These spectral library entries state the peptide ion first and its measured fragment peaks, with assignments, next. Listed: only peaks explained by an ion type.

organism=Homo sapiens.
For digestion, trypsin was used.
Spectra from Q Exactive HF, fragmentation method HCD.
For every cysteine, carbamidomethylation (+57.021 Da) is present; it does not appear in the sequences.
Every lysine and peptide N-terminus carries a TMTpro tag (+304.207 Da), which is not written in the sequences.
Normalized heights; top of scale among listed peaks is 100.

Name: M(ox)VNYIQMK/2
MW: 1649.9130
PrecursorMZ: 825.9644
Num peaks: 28
305.215 28 whole tag
377.182 3 int. VNY
433.310 21 y1-H2O
451.321 49 y1
452.251 26 b1
487.321 15 b2-CH4SO
523.322 5 a2
551.321 7 b2
582.361 36 y2
601.364 23 b3-CH4SO
665.362 12 b3
692.407 5 y3-H2O
693.395 12 y3-NH3
710.420 49 y3
764.428 34 b4-CH4SO
793.966 100 precursor-CH4SO²⁺
800.429 7 a4
823.504 24 y4
828.426 19 b4
877.512 36 b5-CH4SO
913.513 3 a5
941.512 16 b5
986.571 13 y5
1005.570 29 b6-CH4SO
1069.568 12 b6
1100.613 14 y6
1136.610 11 b7-CH4SO
1199.682 9 y7
Conf.: 99%

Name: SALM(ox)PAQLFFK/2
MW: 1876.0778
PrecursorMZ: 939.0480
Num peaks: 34
297.156 19 int. PAQ
305.215 41 whole tag
364.252 8 a1
392.247 35 b1
410.240 8 int. PAQL
435.289 12 a2
445.274 6 b2-H2O
451.320 100 y1
463.284 55 b2
548.374 22 a3
557.309 4 int. PAQLF
576.369 93 b3
598.389 69 y2
659.406 67 b4-CH4SO
723.404 59 b4
745.458 47 y3
827.498 12 b6-CH4SO
858.542 29 y4
891.496 8 b6
907.049 87 precursor-CH4SO²⁺
955.555 21 b7-CH4SO
969.577 9 y5-NH3
986.600 14 y5
1019.554 11 b7
1057.635 5 y6
1068.641 16 b8-CH4SO
1132.635 5 b8
1154.692 62 y7
1215.709 13 b9-CH4SO
1237.728 19 y8-CH4SO
1279.713 5 b9
1350.806 5 y9-CH4SO
1362.781 6 b10-CH4SO
1421.841 5 y10-CH4SO
Conf.: 99%

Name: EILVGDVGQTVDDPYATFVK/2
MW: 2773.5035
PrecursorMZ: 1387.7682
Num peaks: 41
101.072 3 Imm-Q
120.081 6 Imm-F
136.076 6 Imm-Y
261.123 4 int. PY
305.215 15 whole tag
385.211 3 int. LVGD
406.263 9 a1
434.258 76 b1
451.321 100 y1
519.347 12 a2
547.342 61 b2
550.390 36 y2
632.432 8 a3
660.426 97 b3
697.458 31 y3
731.499 5 a4
759.495 72 b4
780.491 6 y4-H2O
798.506 41 y4
816.514 14 b5
851.531 3 y5-H2O
869.546 22 y5
931.544 71 b6
1002.619 4 a7
1030.611 31 b7
1032.606 7 y6
1087.638 11 b8
1111.650 6 y7-H2O
1129.659 85 y7
1215.692 12 b9
1244.694 15 y8
1316.748 8 b10
1359.713 8 y9
1415.798 5 b11
1458.781 4 y10
1530.834 7 b12
1559.828 6 y11
1627.847 4 b13-H2O
1645.865 22 b13
1744.904 7 y13
2016.017 6 y16
Conf.: 99%

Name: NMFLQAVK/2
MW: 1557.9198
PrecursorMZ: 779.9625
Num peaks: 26
120.081 5 Imm-F
305.215 35 whole tag
391.263 7 a1
419.257 50 b1
451.320 100 y1
522.304 9 a2
550.299 41 b2
550.388 29 y2
562.329 13 y7-NH3²⁺
621.426 38 y3
669.371 16 a3
697.367 53 b3
731.471 4 y4-H2O
732.458 12 y4-NH3
749.484 17 y4
771.451 7 precursor-NH3²⁺
782.451 4 a4
810.451 41 b4
862.569 21 y5
910.513 4 a5
938.511 43 b5
981.553 3 a6
1009.543 37 b6
1009.641 5 y6
1108.615 27 b7
1140.673 7 y7
Conf.: 90%

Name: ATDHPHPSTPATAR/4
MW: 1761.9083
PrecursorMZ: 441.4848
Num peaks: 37
110.072 100 Imm-H
141.102 13 int. PA-CO
145.097 7 int. AT-CO
157.097 8 int. PS-CO
158.093 7 y1-NH3
167.082 14 int. PS-H2O
169.097 16 int. PA
173.092 7 int. AT
175.119 37 y1
185.092 6 int. PS
207.124 55 int. HP-CO
229.129 9 y2-NH3
235.119 59 int. HP
246.157 9 y2
258.151 25 y5²⁺
270.146 6 int. TPA
305.214 10 whole tag
330.178 7 y3-NH3
347.204 42 y3
365.197 20 b4²⁺
376.252 14 b1
400.230 8 y4-H2O
413.725 7 b5²⁺
418.240 73 y4
482.254 45 b6²⁺
497.281 7 y5-H2O
498.267 11 y5-NH3
515.294 100 y5
565.291 9 b8-H2O²⁺
565.791 11 b8-H2O²⁺ 13C
592.327 92 b3
616.343 6 y6
701.391 14 a4
703.372 12 y7
711.376 13 b4-H2O
729.387 62 b4
800.426 9 y8
Conf.: 99%

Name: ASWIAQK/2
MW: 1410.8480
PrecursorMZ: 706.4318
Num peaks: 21
305.215 78 whole tag
348.257 32 a1
376.252 91 b1
387.204 6 int. SWI
435.288 10 a2
445.275 5 b2-H2O
451.320 100 y1
463.284 60 b2
562.352 14 y2-NH3
579.379 44 y2
621.370 39 a3
631.353 22 b3-H2O
633.389 6 y3-NH3
649.364 75 b3
650.418 96 y3
734.452 14 a4
762.448 78 b4
833.484 41 b5
949.579 15 y5
961.544 27 b6
1036.619 37 y6
Conf.: 99%